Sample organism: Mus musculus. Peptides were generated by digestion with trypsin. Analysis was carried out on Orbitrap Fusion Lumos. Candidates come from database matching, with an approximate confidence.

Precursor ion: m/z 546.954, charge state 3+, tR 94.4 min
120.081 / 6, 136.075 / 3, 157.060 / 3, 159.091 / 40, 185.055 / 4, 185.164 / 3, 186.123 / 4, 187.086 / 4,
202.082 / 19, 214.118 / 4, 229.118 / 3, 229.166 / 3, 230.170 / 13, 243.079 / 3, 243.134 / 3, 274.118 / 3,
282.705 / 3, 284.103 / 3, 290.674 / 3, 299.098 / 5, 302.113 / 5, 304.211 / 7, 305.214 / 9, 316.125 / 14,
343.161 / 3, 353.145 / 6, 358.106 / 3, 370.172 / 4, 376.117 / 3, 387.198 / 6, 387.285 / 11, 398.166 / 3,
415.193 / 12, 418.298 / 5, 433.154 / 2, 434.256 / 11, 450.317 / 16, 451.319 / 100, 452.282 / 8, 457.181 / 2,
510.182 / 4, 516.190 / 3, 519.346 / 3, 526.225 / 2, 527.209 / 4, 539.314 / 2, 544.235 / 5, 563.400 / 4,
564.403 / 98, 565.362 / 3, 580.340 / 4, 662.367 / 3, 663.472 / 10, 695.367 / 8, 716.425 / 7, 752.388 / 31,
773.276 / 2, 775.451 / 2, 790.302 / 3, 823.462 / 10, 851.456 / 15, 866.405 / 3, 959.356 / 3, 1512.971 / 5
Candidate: SNNVEMDWVLK(+304.21) (very strong, 99%)
Modified residues: a TMTpro tag on K11
Formula: C66[13C]7H116N16[15N]2O22S
Calculated monoisotopic mass: 1637.8408 Da
Intensity explained: 63%
Bonds covered: 8 of 10
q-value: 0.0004
Protein: Heterogeneous nuclear ribonucleoprotein H (Hnrnph1, O35737)
Location: 88-98
Organism: Mus musculus
Precursor neutral mass: 1637.840 Da
Peak annotations: 159.09 imm. W, 185.06 b2-NH3, 186.12 int(NV-CO), 202.08 b2, 214.12 int(NV), 229.12 int(VE), 274.12 int(DW-CO), 282.71 y2^2, 299.10 b3-NH3, 302.11 int(DW), 305.21 intact tag, 316.13 b3, 343.16 int(NVE), 358.11 int(EMD-H2O), 376.12 int(EMD), 387.20 a4, 398.17 b4-NH3, 415.19 b4, 433.15 int(MDW), 451.32 y1, 526.23 b5-H2O, 527.21 b5-NH3, 544.24 b5, 564.40 y2, 662.37 y8^2, 663.47 y3, 773.28 b7-NH3, 790.30 b7, 959.36 b8-NH3